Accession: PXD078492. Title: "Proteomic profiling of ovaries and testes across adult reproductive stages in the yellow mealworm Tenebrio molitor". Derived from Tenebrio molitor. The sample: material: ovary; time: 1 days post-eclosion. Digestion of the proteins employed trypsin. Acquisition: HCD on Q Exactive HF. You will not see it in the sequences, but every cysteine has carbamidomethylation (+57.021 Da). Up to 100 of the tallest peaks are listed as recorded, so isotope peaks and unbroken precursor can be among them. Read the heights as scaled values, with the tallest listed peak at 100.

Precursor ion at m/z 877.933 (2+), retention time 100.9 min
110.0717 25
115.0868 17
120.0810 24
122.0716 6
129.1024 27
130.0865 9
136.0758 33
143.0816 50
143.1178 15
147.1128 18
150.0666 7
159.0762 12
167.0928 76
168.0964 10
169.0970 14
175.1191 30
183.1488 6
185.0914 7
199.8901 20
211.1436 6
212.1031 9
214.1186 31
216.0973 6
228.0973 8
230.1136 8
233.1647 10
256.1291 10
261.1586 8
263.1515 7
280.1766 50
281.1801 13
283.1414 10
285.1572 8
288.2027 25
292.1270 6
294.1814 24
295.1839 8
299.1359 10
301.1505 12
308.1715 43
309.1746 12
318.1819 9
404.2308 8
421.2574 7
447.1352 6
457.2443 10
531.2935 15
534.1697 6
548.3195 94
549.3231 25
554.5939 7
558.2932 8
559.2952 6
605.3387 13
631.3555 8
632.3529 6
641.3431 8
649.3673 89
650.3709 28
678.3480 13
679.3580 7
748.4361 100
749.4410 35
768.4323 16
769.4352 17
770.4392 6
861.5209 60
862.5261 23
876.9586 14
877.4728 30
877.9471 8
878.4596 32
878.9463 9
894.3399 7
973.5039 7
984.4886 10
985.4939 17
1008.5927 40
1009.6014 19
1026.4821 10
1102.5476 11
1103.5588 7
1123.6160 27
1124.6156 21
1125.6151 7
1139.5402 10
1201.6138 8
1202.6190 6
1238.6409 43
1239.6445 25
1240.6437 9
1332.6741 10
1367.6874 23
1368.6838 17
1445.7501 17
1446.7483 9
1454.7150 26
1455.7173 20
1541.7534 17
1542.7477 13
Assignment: AAASSEDDFIVTPYLR (high)
Elemental formula: C78H119N19O27; Monoisotopic mass: 1753.8523 Da; Explained intensity: 57%; Bonds covered: 13 of 15; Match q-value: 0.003; Source protein: Sterol carrier protein 2 (GEV33_005978, A0A8J6HNJ2); Termini: one end was not made by the enzyme
Marked peaks: 115.0868 (a2), 120.0810 (imm. F), 136.0758 (imm. Y), 143.0816 (b2), 159.0762 (AS internal), 175.1191 (y1), 212.1031 (AAS-18 internal), 214.1186 (b3), 230.1136 (AAS internal), 233.1647 (FI-28 internal), 261.1586 (FI internal), 283.1414 (b4-18), 288.2027 (y2), 301.1505 (b4), 447.1352 (SEDD internal), 531.2935 (y4-17), 548.3195 (y4), 549.3231 (y4 iso1), 631.3555 (y5-18), 632.3529 (y5-18 iso1), 649.3673 (y5), 650.3709 (y5 iso1), 748.4361 (y6), 749.4410 (y6 iso1), 861.5209 (y7), 862.5261 (y7 iso1), 894.3399 (b9), 1008.5927 (y8), 1009.6014 (y8 iso1), 1123.6160 (y9), 1124.6156 (y9 iso1), 1125.6151 (y9 iso2), 1238.6409 (y10), 1239.6445 (y10 iso1), 1240.6437 (y10 iso2), 1367.6874 (y11), 1368.6838 (y11 iso1), 1454.7150 (y12), 1455.7173 (y12 iso1), 1541.7534 (y13), 1542.7477 (y13 iso1)